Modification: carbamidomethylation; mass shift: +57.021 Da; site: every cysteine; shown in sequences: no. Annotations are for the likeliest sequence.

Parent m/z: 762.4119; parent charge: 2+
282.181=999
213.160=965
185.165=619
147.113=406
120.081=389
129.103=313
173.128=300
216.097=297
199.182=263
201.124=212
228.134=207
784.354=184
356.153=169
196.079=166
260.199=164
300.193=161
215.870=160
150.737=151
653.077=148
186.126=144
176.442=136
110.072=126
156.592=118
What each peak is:
ion	m/z
y1-H2O	129.10
y1	147.11
internal LS-CO	173.13
a2	185.17
internal LS	201.12
b2	213.16
internal IN	228.13
y2	260.20
b3-H2O	282.18
b3	300.19
Proposed peptide: VLSINVTATAM[Oxidation]M[Oxidation]IK
Certainty: fairly confident, 90%
Formula: C65H118N16O21S2 | Monoisotopic mass: 1522.8099 Da | Error: -0.4 ppm | Intensity explained: 64% | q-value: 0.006 | Source protein: Dehydrogenase/reductase SDR family member 4 (Dhrs4, Q99LB2) | Residues: 138-151 | Organism: Mus musculus | Order not fixed by the main ion series: V1-L2, I4-M12

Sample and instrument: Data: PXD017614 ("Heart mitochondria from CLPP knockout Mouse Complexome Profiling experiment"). Sample from Mus musculus. Sample conditions: material: heart mitochondria; extract: digitonin, BN-PAGE gel slices. The protein sample was treated with trypsin for digestion. Instrument used: Q Exactive. Charge deconvolution was applied to those fragments whose charge was readable.